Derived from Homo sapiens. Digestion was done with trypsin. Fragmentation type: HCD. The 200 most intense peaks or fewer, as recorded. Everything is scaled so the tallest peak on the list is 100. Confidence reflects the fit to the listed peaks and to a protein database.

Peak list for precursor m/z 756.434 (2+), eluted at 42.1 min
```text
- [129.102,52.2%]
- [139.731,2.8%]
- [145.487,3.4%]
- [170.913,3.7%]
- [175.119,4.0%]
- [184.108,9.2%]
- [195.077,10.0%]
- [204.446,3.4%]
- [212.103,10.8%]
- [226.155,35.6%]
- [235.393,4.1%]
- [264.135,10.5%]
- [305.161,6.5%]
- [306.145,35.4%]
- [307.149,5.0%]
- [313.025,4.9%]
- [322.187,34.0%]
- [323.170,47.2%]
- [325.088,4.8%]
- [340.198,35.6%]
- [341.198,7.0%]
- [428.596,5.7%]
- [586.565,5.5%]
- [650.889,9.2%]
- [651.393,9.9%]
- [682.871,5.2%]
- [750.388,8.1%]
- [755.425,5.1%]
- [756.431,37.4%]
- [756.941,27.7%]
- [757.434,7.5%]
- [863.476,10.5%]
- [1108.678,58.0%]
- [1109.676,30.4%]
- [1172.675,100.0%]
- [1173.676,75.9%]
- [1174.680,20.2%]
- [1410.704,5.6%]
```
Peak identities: 175.12: y1; 750.39: y6; 863.48: y7; 1172.68: y10; 650.89: y11^2; 212.10: b2; 340.20: b3; 1108.68: y10-CH4SO; 195.08: b2-NH3; 322.19: b3-H2O; 323.17: b3-NH3; 184.11: a2; 226.16: internal-PK; 341.20: b3+i; 651.39: y11^2+i; 1109.68: y10-CH4SO+i; 1173.68: y10+i; 1174.68: y10+2i
Best candidate: NPKPVILVESIM[+15.9949]R
Reliability: 0.90
PTMs: oxidation on M12
Monoisotopic mass: 1510.8541 Da
Neutral mass: 1510.853 Da
Order taken from the database: N1-P2, P4-I6, V8-M12